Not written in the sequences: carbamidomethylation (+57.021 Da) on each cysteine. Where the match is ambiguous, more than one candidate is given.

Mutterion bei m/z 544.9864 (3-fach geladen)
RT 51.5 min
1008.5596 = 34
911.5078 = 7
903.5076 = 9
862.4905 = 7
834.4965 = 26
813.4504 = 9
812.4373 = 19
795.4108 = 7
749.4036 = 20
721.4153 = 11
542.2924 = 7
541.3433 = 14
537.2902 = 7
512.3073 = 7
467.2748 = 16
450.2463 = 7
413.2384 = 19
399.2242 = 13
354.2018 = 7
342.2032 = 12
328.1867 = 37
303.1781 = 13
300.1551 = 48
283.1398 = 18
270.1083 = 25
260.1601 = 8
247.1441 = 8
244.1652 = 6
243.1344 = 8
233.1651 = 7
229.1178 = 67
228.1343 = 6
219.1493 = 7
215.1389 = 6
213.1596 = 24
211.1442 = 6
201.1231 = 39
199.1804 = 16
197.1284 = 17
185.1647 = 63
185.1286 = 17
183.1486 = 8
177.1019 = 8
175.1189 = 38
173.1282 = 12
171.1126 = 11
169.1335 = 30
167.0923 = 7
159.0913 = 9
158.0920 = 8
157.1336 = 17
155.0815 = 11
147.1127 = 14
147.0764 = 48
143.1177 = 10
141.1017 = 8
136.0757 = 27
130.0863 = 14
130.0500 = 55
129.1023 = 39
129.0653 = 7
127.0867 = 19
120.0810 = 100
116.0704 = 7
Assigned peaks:
147.0764	y1 +Q
260.1601	y2 +L
542.2924	y5 +PGQ
812.4373	y7 +NR
911.5078	y8 +V
1008.5596	y9 +P
213.1596	b2 +VL
328.1867	b3 +D
512.3073	b5 +LA
129.0653	y1-H2O
130.0500	y1-NH3
243.1344	y2-NH3
795.4108	y7-NH3
185.1647	a2
283.1398	PGQ internal
300.1551	DLA internal
342.2032	LDL internal
413.2384	LDLA internal
467.2748	PVNR internal
Sequence: VLDLAIPVNRPGQLQ (30%) / VLDLAIPVNRPGQIQ (30%) / VLDLALPVNRPGQLQ (30%)

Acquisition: Protease used: trypsin. Note that fragmentation was by HCD.